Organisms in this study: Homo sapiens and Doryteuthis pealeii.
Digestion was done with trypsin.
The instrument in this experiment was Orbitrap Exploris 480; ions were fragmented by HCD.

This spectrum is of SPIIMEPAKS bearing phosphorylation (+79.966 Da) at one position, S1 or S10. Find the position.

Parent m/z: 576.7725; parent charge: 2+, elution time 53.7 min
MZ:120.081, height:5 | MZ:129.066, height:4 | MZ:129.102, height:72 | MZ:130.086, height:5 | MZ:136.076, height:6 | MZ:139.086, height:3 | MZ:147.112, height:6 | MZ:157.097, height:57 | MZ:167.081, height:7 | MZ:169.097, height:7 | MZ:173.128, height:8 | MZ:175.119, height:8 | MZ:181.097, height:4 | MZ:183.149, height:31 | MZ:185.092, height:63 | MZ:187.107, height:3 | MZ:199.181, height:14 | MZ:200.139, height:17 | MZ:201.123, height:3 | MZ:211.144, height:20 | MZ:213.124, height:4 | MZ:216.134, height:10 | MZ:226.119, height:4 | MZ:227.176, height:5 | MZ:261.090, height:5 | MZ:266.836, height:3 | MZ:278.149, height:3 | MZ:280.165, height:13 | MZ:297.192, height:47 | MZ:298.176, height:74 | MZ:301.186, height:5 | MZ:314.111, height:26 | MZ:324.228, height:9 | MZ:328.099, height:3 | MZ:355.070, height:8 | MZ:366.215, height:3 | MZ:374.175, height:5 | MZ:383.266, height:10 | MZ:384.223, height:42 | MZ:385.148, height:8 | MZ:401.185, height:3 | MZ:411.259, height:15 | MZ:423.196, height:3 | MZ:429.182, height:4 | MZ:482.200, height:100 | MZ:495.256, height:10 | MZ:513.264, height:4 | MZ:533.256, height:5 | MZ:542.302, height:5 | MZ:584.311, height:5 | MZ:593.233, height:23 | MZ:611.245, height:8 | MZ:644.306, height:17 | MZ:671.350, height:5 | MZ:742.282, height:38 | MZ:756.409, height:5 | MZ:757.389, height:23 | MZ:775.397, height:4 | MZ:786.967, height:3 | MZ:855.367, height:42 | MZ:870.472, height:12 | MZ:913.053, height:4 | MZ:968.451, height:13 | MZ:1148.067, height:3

Site = S10; peptide = SPIIMEPAKS[Phospho]. Localization to S10 is in line with b2 at 185.092, b3 at 298.176 and y4 at 482.200; localization to S1 is not.

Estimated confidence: 99%
Peak labels: 157.10 [a2], 167.08 [b2-H2O], 169.10 [internal-PA], 183.15 [internal-PI-CO], 185.09 [b2], 199.18 [internal-II-CO], 200.14 [internal-AK], 211.14 [internal-PI], 216.13 [y2-H3PO4], 227.18 [internal-II], 261.09 [internal-ME], 280.17 [b3-H2O], 297.19 [internal-PAK], 298.18 [b3], 314.11 [y2], 324.23 [internal-PII], 374.18 [internal-IME], 383.27 [a4], 384.22 [y4-H3PO4], 385.15 [y3], 411.26 [b4], 429.18 [internal-MEPA], 482.20 [y4], 513.26 [y5-H3PO4], 533.26 [y9++], 542.30 [b5], 584.31 [internal-PIIME], 593.23 [y5-H2O], 611.25 [y5], 644.31 [y6-H3PO4], 742.28 [y6], 757.39 [y7-H3PO4], 855.37 [y7], 870.47 [y8-H3PO4], 968.45 [y8]